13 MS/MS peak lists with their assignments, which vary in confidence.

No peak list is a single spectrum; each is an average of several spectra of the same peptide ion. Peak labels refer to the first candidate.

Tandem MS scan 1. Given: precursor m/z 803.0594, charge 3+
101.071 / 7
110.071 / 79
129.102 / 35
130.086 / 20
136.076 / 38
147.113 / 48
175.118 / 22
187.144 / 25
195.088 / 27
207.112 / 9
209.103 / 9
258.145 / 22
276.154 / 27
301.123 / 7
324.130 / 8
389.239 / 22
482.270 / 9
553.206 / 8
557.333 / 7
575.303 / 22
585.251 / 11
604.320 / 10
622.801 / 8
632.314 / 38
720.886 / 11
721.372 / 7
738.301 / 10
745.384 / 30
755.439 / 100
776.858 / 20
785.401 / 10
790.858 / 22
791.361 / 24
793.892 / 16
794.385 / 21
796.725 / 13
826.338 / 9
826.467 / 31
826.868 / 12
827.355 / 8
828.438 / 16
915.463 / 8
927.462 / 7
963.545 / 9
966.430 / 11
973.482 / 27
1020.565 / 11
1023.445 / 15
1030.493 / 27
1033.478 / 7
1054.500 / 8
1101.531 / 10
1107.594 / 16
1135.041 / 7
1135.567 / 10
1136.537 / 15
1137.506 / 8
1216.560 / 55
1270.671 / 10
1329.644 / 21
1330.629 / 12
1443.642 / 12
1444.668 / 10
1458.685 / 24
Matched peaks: {"imm H": 110.071, "imm Y": 136.076, "y1": 175.118, "b2": 195.088, "b3": 324.130, "y9 2+": 482.270, "y5": 557.333, "y14 2+": 720.886, "y7": 755.439, "b15 2+": 791.361, "y8": 826.467, "b16 2+": 826.868, "y18 2+": 927.462, "y9": 963.545, "y10": 1020.565, "y20-H2O 2+": 1033.478, "y11": 1107.594, "y22 2+": 1135.567, "b11": 1137.506, "y12": 1270.671, "b14": 1444.668}
Potential peptides:
1. HGETQ[Deamidated]ANIDGLYSGHAPTPLTAR	strong, 90%
2. HGETQAN[Deamidated]IDGLYSGHAPTPLTAR	very weak, 10%

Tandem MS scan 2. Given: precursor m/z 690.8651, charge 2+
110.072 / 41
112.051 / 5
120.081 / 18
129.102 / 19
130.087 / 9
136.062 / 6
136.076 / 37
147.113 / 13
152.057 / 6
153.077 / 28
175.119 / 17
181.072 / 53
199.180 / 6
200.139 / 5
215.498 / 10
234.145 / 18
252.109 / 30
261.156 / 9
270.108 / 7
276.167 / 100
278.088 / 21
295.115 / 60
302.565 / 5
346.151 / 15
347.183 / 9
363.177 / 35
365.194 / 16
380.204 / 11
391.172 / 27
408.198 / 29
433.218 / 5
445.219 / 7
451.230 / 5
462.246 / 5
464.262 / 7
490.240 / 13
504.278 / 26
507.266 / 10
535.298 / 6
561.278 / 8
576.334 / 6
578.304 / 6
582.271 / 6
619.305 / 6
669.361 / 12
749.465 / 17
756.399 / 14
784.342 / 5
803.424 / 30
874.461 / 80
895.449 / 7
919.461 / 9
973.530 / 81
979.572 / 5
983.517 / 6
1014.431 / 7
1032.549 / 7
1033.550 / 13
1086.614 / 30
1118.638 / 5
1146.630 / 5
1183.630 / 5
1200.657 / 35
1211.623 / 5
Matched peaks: {"imm H": 110.072, "a1": 153.077, "y1": 175.119, "b1": 181.072, "y2": 276.167, "b2-NH3": 278.088, "b2": 295.115, "a3": 380.204, "b3-NH3": 391.172, "b3": 408.198, "b4-NH3": 490.240, "y4": 504.278, "b4": 507.266, "y10-NH3 2+": 535.298, "b5-NH3": 561.278, "b5": 578.304, "y5": 619.305, "y7": 803.424, "y8": 874.461, "y9": 973.530, "y10": 1086.614, "y11-NH3": 1183.630, "y11": 1200.657}
Potential peptides:
1. [Carbamyl]-HNIVAIADIDTR	very strong, 99%

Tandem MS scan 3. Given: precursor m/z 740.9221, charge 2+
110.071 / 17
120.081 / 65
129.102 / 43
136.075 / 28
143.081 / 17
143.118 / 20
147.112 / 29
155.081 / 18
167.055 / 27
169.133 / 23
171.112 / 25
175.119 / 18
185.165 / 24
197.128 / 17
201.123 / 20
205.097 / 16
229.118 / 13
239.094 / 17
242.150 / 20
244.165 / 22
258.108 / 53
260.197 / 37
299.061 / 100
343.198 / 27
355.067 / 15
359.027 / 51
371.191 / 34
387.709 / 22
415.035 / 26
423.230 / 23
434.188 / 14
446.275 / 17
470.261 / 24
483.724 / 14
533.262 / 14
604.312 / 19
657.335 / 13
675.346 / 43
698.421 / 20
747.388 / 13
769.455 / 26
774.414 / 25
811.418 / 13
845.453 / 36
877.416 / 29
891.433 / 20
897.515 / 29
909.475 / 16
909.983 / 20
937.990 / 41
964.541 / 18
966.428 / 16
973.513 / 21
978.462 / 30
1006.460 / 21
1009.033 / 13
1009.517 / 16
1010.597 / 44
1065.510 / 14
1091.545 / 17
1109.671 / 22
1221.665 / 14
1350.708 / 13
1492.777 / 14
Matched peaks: {"y1-H2O": 129.102, "b2": 143.081, "y1": 147.112, "y2": 244.165, "b3": 258.108, "a4": 343.198, "b4": 371.191, "b5": 470.261, "y8": 698.421, "y9": 769.455}
Potential peptides:
1. AADIVLQ[Deamidated]AAIAAGAPK	strong, 90%

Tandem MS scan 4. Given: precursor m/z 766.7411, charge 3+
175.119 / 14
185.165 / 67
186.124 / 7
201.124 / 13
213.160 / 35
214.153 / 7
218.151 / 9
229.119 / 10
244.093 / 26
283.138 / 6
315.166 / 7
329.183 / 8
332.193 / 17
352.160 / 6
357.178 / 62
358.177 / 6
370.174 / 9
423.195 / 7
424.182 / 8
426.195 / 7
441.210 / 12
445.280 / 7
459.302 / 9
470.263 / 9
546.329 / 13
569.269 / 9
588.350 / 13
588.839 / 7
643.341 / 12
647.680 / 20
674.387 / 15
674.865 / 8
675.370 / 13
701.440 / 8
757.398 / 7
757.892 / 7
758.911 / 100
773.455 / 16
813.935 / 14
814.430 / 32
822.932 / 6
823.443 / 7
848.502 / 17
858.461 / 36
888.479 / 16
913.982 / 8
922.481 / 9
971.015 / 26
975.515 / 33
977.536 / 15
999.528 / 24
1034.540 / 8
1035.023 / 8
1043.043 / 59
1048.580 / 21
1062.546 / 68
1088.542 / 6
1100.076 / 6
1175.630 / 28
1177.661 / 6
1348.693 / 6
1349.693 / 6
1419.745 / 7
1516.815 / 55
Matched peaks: {"y1": 175.119, "a2": 185.165, "b2": 213.160, "internal AGD": 244.093, "internal GPQ": 283.138, "internal DKA": 315.166, "internal KAE": 329.183, "internal SGPQ": 370.174, "y11 2+": 675.370, "y14-H2O 2+": 814.430, "y14 2+": 823.443, "y16-H2O 2+": 913.982, "y19-H2O 2+": 1034.540, "y19-NH3 2+": 1035.023, "b20 2+": 1062.546, "y20 2+": 1100.076, "y9": 1177.661, "y11": 1349.693}
Potential peptides:
1. VLSGPQAQPAGDKAEFIEK[Carboxymethyl]VR	strong, 90%

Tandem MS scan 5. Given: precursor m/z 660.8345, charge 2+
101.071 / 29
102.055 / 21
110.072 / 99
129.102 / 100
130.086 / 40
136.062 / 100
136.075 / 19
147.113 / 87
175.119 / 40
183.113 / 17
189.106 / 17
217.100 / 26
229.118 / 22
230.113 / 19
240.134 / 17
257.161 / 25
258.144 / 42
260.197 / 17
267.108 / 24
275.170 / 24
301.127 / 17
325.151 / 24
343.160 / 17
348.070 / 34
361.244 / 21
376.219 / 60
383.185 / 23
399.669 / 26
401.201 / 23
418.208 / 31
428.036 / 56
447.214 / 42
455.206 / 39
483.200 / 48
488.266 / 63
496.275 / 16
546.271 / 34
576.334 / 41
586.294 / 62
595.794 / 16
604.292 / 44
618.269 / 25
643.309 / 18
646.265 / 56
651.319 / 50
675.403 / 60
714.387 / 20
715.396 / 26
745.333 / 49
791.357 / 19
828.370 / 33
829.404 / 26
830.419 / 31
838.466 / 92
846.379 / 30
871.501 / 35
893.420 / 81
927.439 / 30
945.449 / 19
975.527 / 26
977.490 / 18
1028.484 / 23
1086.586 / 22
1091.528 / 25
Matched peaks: {"imm Q": 101.071, "imm E": 102.055, "imm H": 110.072, "y1-H2O": 129.102, "y1-NH3": 130.086, "imm Y": 136.075, "y1": 147.113, "a2": 189.106, "b2": 217.100, "internal TQ": 230.113, "y2-H2O": 257.161, "y2-NH3": 258.144, "internal EH": 267.108, "y2": 275.170, "internal HY": 301.127, "y3": 376.219, "a4": 455.206, "b4": 483.200, "y8 2+": 488.266, "y5": 576.334, "y10 2+": 604.292, "a5": 618.269, "b5": 646.265, "y6": 675.403, "b6": 745.333, "b7-H2O": 828.370, "y7": 838.466, "b7": 846.379, "b8-H2O": 927.439, "b8": 945.449, "y8": 975.527, "b9-H2O": 1028.484}
Potential peptides:
1. ICEHYVTVTQK	very strong, 99%

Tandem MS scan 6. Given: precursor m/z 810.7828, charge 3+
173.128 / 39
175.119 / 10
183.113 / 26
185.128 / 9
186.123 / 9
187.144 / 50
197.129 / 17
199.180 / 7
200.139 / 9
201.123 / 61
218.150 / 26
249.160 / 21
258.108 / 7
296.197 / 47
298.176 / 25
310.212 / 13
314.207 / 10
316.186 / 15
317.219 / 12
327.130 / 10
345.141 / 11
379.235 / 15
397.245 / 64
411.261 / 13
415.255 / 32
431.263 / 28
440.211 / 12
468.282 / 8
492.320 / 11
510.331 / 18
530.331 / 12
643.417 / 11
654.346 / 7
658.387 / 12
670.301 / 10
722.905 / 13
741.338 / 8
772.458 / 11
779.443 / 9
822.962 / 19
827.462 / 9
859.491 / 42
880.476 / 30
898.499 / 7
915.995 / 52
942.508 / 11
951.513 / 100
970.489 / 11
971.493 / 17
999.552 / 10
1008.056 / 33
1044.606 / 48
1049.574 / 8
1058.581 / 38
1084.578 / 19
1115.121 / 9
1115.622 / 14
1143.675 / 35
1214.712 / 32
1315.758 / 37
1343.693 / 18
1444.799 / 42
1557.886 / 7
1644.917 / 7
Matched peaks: {"a2": 173.128, "b2-H2O": 183.113, "y2-H2O": 200.139, "b2": 201.123, "y2": 218.150, "internal AAD": 258.108, "b3-H2O": 296.197, "internal TIT-H2O": 298.176, "b3": 314.207, "internal TIT": 316.186, "y3": 317.219, "internal AADS": 345.141, "b4-H2O": 397.245, "b4": 415.255, "y4": 431.263, "b5-H2O": 510.331, "y5": 530.331, "y6": 643.417, "y7": 772.458, "y8": 859.491, "b18-NH3 2+": 942.508, "y19-H2O 2+": 999.552, "y21 2+": 1115.622}
Potential peptides:
1. VTITIAADSIETAVK[Carboxymethyl]SELVNVAK	strong, 90%

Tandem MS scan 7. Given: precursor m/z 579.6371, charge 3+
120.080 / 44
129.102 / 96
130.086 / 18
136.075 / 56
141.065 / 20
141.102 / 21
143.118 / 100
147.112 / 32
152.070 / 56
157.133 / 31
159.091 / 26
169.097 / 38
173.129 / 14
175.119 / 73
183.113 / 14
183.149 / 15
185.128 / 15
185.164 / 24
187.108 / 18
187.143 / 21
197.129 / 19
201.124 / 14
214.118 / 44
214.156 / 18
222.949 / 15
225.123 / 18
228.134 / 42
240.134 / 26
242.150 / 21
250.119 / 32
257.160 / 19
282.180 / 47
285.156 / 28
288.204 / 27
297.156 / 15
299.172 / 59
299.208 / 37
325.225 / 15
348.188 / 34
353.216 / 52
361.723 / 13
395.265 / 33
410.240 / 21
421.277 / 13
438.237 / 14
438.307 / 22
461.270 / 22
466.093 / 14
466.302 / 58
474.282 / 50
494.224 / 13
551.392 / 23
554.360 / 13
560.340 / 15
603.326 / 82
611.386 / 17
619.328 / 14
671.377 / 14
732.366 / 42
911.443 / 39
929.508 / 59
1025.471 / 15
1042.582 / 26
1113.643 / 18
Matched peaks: {"imm Y": 136.075, "imm W": 159.091, "y1": 175.119, "internal GVG": 214.118, "internal GLG": 228.134, "y2": 288.204, "y3": 474.282, "b6": 554.360, "y4": 603.326, "b7": 611.386, "y5": 732.366, "y7": 1025.471}
Potential peptides:
1. KVGVGLGTNY[Oxidation]EEWLR	very strong, 99%

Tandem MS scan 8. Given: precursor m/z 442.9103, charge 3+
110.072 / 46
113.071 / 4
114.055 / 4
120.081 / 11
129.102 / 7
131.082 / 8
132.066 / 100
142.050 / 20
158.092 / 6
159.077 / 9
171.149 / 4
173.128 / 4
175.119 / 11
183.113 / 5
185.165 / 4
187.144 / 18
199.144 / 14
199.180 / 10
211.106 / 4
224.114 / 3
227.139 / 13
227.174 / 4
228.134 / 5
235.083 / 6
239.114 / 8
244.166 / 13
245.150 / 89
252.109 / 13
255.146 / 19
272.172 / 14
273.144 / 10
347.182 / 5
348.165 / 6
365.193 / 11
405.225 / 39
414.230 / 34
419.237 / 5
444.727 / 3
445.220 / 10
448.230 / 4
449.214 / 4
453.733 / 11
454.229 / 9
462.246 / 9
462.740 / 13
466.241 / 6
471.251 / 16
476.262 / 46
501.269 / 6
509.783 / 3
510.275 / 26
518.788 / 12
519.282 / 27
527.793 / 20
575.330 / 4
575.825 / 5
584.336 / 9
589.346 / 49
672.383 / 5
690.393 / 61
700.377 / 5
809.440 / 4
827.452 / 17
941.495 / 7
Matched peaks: {"imm H": 110.072, "imm F": 120.081, "a1": 132.066, "y1-NH3": 158.092, "y1": 175.119, "internal IL-CO": 199.180, "internal NH-CO": 224.114, "internal IL": 227.174, "internal LN": 228.134, "internal HT": 239.114, "a2": 245.150, "internal NH": 252.109, "y2-NH3": 255.146, "y2": 272.172, "b2": 273.144, "internal LNH": 365.193, "y7-H2O 2+": 405.225, "y7 2+": 414.230, "y3": 419.237, "y8-H2O 2+": 462.246, "y8-NH3 2+": 462.740, "internal LNHT": 466.241, "y8 2+": 471.251, "y4": 476.262, "y9-H2O 2+": 518.788, "y9 2+": 527.793, "y10-H2O 2+": 575.330, "y10-NH3 2+": 575.825, "y10 2+": 584.336, "y5": 589.346, "y6-H2O": 672.383, "y6": 690.393, "y7-H2O": 809.440, "y7": 827.452, "y8": 941.495}
Potential peptides:
1. [Carboxymethyl]-TILNHTLGFPR	moderate, 80%
2. [Carboxymethyl]-TIINHTLGFPR	very weak, 15%

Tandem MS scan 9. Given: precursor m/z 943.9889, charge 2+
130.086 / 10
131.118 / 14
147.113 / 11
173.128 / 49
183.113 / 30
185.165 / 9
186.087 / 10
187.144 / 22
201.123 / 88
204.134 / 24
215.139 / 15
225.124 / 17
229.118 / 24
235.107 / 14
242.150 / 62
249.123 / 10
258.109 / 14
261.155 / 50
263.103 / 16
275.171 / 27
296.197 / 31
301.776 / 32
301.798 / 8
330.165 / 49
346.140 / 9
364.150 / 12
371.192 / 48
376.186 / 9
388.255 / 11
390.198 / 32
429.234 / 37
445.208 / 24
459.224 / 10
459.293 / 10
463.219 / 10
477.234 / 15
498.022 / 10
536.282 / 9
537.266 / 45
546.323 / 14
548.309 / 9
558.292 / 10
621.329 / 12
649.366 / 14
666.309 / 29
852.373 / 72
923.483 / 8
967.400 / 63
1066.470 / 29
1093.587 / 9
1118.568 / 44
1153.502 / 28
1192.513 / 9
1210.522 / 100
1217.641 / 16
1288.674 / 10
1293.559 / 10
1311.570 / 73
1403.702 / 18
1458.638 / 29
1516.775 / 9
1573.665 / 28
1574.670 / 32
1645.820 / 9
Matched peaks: {"y1-NH3": 130.086, "y1": 147.113, "y2": 204.134, "b2-NH3": 225.124, "b2": 242.150, "y3": 275.171, "internal ELS": 330.165, "b3": 371.192, "y4": 388.255, "y5": 459.293, "y6": 546.323, "y11": 1118.568, "y12": 1217.641, "y13": 1288.674, "y14": 1403.702, "y15": 1516.775, "y16": 1645.820}
Potential peptides:
1. IQELDAVSNEELSAIAGK	very strong, 99%

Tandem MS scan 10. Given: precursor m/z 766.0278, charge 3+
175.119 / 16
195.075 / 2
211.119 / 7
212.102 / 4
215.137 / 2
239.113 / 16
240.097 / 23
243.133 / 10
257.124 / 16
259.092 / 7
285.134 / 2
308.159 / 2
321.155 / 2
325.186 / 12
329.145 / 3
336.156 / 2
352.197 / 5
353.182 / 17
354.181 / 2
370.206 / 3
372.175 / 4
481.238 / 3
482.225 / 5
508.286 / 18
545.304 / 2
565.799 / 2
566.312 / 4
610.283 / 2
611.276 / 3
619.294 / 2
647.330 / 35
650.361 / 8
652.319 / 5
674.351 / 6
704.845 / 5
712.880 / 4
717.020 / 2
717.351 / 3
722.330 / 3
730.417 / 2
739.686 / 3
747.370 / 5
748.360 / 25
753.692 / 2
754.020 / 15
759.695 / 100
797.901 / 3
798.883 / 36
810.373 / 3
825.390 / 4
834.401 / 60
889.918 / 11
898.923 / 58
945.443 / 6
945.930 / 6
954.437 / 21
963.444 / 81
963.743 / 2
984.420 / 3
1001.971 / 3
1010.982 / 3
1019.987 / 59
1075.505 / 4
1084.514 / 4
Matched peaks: {"y1": 175.119, "b2-H2O": 239.113, "b2-NH3": 240.097, "b2": 257.124, "b3-H2O": 352.197, "b3-NH3": 353.182, "b3-NH3 iso1": 354.181, "b3": 370.206, "b4-H2O": 481.238, "b4-NH3": 482.225, "y4": 545.304, "b5-H2O": 610.283, "b5-NH3": 611.276, "b9-H2O": 984.420, "y17-H2O 2+": 1075.505, "y17 2+": 1084.514}
Potential peptides:
1. QQIEEATSDYDREK[Carboxymethyl]LQER	strong, 90%

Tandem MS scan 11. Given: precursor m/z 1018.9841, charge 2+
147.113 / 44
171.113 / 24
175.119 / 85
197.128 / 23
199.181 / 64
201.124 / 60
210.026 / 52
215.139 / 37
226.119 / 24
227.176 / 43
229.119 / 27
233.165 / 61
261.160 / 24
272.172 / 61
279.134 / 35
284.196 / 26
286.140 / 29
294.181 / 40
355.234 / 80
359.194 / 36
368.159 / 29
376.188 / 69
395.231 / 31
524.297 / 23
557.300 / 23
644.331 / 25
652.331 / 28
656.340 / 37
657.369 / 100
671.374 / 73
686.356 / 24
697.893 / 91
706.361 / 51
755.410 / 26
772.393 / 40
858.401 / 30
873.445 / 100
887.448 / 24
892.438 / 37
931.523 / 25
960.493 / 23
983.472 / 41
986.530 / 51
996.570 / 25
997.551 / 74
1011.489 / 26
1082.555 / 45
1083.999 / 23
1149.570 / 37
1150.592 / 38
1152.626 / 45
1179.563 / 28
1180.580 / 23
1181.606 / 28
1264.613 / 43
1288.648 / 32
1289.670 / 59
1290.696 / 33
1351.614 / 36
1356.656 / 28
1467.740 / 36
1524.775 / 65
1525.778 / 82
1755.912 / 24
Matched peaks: {"y1": 147.113, "a2": 199.181, "b2": 227.176, "y2": 294.181, "b3": 355.234, "y3": 395.231, "y5": 686.356, "y7": 858.401, "b10": 1179.563, "b10 iso1": 1180.580, "b12": 1351.614}
Potential peptides:
1. LIQLMNETVDGDYQTFK with a sodium ion in place of a proton (+21.982 Da) (unlocalised)	strong, 90%

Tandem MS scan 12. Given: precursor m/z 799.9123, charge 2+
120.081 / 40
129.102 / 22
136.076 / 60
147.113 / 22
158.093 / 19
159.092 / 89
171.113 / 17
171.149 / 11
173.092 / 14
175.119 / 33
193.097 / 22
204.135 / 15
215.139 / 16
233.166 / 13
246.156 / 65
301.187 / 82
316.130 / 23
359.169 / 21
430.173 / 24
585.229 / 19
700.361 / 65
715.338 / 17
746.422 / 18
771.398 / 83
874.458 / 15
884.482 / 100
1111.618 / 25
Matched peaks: {"y1-NH3": 158.093, "imm W": 159.092, "b2": 173.092, "y1": 175.119, "y2": 246.156, "internal WE": 316.130, "b3": 359.169, "internal WEN": 430.173, "b5-NH3": 585.229, "y6": 700.361, "b6": 715.338, "y7": 771.398, "y8": 884.482, "y10": 1111.618}
Potential peptides:
1. TAWENIIAPQ[Deamidated]LDAR	very strong, 99%

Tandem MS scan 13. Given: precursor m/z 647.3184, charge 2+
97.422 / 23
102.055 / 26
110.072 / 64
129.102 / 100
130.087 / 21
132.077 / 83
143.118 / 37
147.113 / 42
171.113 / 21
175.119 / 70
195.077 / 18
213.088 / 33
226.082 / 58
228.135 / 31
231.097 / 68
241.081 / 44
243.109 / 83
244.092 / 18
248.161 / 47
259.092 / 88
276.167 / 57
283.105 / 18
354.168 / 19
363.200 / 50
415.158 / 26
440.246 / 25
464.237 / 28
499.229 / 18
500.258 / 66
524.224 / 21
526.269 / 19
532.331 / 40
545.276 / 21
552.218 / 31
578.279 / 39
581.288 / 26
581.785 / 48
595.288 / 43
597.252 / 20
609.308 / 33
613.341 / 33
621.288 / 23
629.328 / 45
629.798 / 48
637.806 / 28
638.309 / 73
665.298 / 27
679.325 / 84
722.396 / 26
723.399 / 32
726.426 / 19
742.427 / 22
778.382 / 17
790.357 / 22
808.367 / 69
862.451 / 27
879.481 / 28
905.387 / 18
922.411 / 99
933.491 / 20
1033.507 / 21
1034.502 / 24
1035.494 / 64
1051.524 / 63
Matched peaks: {"imm H": 110.072, "y1": 175.119, "b2-NH3": 226.082, "b2": 243.109, "y2": 276.167, "b3-NH3": 283.105, "y3": 363.200, "b4": 415.158, "y7 2+": 440.246, "y4": 500.258, "a5": 524.224, "y9 2+": 526.269, "b5": 552.218, "y10-H2O 2+": 581.288, "y10-NH3 2+": 581.785, "p-H2O 2+": 638.309, "b6": 665.298, "y6": 742.427, "y7-NH3": 862.451, "y7": 879.481, "y9-H2O": 1033.507, "y9-NH3": 1034.502, "y9": 1051.524}
Potential peptides:
1. NQGDHLL[Oxidation]HSTR	very strong, 99%

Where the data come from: Species of origin: Escherichia coli. Fragment ions were generated by HCD.